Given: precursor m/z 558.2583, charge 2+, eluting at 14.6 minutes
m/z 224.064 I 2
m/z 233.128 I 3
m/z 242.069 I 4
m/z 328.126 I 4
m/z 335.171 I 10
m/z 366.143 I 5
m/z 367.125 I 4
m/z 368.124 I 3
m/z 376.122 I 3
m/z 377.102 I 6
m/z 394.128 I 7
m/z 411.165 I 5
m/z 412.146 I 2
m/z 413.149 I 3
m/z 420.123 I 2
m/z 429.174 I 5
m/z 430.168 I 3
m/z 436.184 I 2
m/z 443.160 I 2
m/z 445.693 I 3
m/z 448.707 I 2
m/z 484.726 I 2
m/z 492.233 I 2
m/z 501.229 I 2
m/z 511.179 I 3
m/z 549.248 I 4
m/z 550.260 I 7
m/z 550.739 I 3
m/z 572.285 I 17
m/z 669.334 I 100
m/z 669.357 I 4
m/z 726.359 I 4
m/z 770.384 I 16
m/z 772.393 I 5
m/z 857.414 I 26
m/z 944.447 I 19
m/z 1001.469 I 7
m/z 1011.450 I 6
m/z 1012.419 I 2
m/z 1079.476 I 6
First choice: NGSSTPYYAR, probability 99%
Chemical formula: C48H70N14O17 | Monoisotopic mass: 1114.5043 Da | Precursor error: -2.1 ppm | Explained intensity: 66% | Bond coverage: 6 of 9 | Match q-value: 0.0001 | Source protein: Type I secretion outer membrane protein RsaFa (rsaFa, A0A0H3C731) | Location: 288-297 | Observed mass: 1114.502 Da
Annotation:
m/z 224.064 I 2 [n/a]
m/z 233.128 I 3 [n/a]
m/z 242.069 I 4 [n/a]
m/z 328.126 I 4 [b4-H2O]
m/z 335.171 I 10 [y5++]
m/z 366.143 I 5 [n/a]
m/z 367.125 I 4 [n/a]
m/z 368.124 I 3 [n/a]
m/z 376.122 I 3 [n/a]
m/z 377.102 I 6 [n/a]
m/z 394.128 I 7 [n/a]
m/z 411.165 I 5 [n/a]
m/z 412.146 I 2 [n/a]
m/z 413.149 I 3 [n/a]
m/z 420.123 I 2 [n/a]
m/z 429.174 I 5 [b5-H2O]
m/z 430.168 I 3 [n/a]
m/z 436.184 I 2 [n/a]
m/z 443.160 I 2 [n/a]
m/z 445.693 I 3 [n/a]
m/z 448.707 I 2 [n/a]
m/z 484.726 I 2 [n/a]
m/z 492.233 I 2 [y9-H2O++]
m/z 501.229 I 2 [n/a]
m/z 511.179 I 3 [n/a]
m/z 549.248 I 4 [precursor-H2O++]
m/z 550.260 I 7 [n/a]
m/z 550.739 I 3 [n/a]
m/z 572.285 I 17 [y4]
m/z 669.334 I 100 [y5]
m/z 669.357 I 4 [n/a]
m/z 726.359 I 4 [n/a]
m/z 770.384 I 16 [y6]
m/z 772.393 I 5 [n/a]
m/z 857.414 I 26 [y7]
m/z 944.447 I 19 [y8]
m/z 1001.469 I 7 [y9]
m/z 1011.450 I 6 [n/a]
m/z 1012.419 I 2 [n/a]
m/z 1079.476 I 6 [n/a]

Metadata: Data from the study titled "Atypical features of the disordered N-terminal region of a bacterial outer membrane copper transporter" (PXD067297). Origin (species): Caulobacter vibrioides NA1000. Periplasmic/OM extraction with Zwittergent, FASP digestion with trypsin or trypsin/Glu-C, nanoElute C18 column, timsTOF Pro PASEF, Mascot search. Recorded for this sample: strain: NA1000; medium: PYE. Enzyme used for proteolysis: trypsin. These spectra were measured on timsTOF Pro.